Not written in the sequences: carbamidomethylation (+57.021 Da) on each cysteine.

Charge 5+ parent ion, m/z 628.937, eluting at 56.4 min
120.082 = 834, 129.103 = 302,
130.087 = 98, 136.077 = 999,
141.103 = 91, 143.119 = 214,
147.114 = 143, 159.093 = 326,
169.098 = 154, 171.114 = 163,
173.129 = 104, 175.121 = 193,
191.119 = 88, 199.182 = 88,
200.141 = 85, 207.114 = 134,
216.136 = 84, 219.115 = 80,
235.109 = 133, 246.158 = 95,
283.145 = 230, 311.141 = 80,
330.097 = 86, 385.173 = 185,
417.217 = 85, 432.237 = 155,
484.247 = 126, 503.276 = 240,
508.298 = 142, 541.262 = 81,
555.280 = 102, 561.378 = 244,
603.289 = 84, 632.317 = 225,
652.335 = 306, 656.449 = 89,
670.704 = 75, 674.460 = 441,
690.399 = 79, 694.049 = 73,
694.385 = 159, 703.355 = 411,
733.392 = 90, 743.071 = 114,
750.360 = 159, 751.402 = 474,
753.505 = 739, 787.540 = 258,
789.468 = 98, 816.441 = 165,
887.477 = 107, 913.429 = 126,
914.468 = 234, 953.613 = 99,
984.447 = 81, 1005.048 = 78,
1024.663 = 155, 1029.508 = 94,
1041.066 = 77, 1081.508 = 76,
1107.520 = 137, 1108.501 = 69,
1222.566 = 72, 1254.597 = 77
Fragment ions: 147.114 y1 +K, 561.378 y5, 674.460 y6 +L, 787.540 y7 +I, 1005.048 y18^2, 694.049 y19^3 +A, 743.071 y20^3 +F, 169.098 b2 +AP, 652.335 b7, 751.402 b8 +V, 914.468 b9 +Y, 129.103 y1-H2O, 130.087 y1-NH3, 656.449 y6-H2O, 733.392 b8-H2O, 141.103 a2, 191.119 int. FA-CO, 200.141 int. KA, 207.114 int. SF-CO, 216.136 int. SK, 219.115 int. FA, 235.109 int. SF, 283.145 int. YF-CO, 311.141 int. YF, 385.173 int. PTGE, 120.082 F immonium, 136.077 Y immonium, 159.093 W immonium, 694.385 y19^3 isotope
Candidate peptides:
1) APVPTGEVYFADSFDRGTLSGWILSKAKK 0.90
Molecular formula: C145H222N36O42
Bond coverage: 10 of 28
Species: Homo sapiens
Precursor neutral mass: 3139.649 Da

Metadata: The sample was taken from Homo sapiens. Enzyme: trypsin. The fragments were produced by HCD.